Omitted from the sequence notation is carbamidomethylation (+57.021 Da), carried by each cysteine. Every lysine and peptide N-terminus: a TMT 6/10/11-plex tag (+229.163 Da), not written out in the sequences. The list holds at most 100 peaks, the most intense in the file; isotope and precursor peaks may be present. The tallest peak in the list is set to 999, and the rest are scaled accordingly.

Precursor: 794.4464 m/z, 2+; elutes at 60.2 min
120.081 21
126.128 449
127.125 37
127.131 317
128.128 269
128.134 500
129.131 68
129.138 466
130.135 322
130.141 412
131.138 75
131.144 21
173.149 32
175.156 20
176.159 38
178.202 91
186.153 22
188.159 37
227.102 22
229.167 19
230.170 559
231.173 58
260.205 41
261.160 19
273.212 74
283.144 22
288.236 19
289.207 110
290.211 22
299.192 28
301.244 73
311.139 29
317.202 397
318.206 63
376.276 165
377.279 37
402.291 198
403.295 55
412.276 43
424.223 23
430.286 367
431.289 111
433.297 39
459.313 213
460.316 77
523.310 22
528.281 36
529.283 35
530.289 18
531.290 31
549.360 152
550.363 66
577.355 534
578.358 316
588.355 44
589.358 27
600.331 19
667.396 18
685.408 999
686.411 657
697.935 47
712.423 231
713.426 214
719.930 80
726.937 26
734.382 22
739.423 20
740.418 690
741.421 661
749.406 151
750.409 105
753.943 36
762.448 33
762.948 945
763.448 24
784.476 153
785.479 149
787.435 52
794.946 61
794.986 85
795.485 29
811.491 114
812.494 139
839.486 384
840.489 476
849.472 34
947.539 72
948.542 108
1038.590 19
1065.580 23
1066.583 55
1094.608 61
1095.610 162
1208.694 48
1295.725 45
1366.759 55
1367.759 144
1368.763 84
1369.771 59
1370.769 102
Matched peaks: y1 (376.276), y2 (523.310), y4 (749.406), b1 (317.202), b2 (430.286), b3 (577.355), b4 (740.418), b5 (839.486), b7 (1065.580), y2-CH4SO (459.313), y3-CH4SO (588.355), y4-CH4SO (685.408), y5-CH4SO (784.476), y6-CH4SO (947.539), y7-CH4SO (1094.608), b2-H2O (412.276), a1 (289.207), a2 (402.291), a3 (549.360), a4 (712.423), a5 (811.491), parent-CH4SO(2+) (762.448), IFY internal (424.223), F immonium (120.081), whole tag (230.170), tag reporter (126.128), tag reporter (127.125), tag reporter (127.131), tag reporter (128.128), tag reporter (128.134), tag reporter (129.131), tag reporter (129.138), tag reporter (130.135), tag reporter (130.141), tag reporter (131.138), tag reporter (131.144), whole tag iso1 (231.173), a1 iso1 (290.211), b1 iso1 (318.206), y1 iso1 (377.279), a2 iso1 (403.295), b2 iso1 (431.289), y2-CH4SO iso1 (460.316), a3 iso1 (550.363), b3 iso1 (578.358), y3-CH4SO iso1 (589.358), y4-CH4SO iso1 (686.411), a4 iso1 (713.426), b4 iso1 (741.421), y4 iso1 (750.409), y5-CH4SO iso1 (785.479)
Top candidate: SIFYVPEM[+15.9949]K, 99%
Molecular formula: C69[13C]8H120N12[15N]2O19S
Precursor error: -0.1 ppm
Share of listed intensity explained: 75%
Bond coverage: 7 of 8
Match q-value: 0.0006
Source protein: Heat shock protein 75 kDa, mitochondrial (Trap1, Q9CQN1)
Species: Mus musculus
Observed mass: 1586.878 Da
Order not fixed by the main ion series: P6-E7

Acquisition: Source species: Mus musculus. Sample details: run type: fraction series; material: liver; genotype: Hlcs floxed; time: 24 h fasted; tmt mix: eGFP-injected control and iCre-injected Hlcs liver knockout; fraction: 11. For digestion, trypsin was used. Instrument used: Orbitrap Fusion Lumos. Fragmentation used: HCD.